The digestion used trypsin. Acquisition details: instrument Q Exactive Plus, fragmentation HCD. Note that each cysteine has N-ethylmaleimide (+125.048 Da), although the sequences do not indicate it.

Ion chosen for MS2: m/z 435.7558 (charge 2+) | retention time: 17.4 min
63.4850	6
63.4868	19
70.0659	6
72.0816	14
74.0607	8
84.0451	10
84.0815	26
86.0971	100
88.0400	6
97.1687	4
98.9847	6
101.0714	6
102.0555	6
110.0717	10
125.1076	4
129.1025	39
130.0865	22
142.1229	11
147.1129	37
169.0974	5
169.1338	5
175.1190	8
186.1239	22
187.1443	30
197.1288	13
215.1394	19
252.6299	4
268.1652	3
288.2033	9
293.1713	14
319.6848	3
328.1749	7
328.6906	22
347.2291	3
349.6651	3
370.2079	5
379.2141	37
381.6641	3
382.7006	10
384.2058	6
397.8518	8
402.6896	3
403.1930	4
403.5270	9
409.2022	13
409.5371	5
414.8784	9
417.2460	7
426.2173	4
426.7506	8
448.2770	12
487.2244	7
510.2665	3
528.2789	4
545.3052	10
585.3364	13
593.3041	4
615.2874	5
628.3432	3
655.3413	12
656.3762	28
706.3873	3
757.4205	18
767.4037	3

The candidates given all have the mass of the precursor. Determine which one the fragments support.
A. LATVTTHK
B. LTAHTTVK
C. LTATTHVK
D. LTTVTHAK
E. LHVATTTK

Option B. Matched ions (b and y): 5 for A, 10 for B, 8 for C, 6 for D and 3 for E.

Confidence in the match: 99%
Ions assigned: imm. V 72.08, imm. T 74.06, imm. K-NH3 84.08, imm. L/I 86.10, imm. H 110.07, y1-H2O 129.10, y1-NH3 130.09, y1 147.11, a2 187.14, b2-H2O 197.13, b2 215.14, b3-H2O 268.17, y5^2 293.17, y6-H2O^2 319.68, y6^2 328.69, y3 347.23, y7-H2O^2 370.21, y7^2 379.21, parent-H2O^2 426.75, y4 448.28, y5 585.34, y6 656.38, b7-H2O 706.39, y7 757.42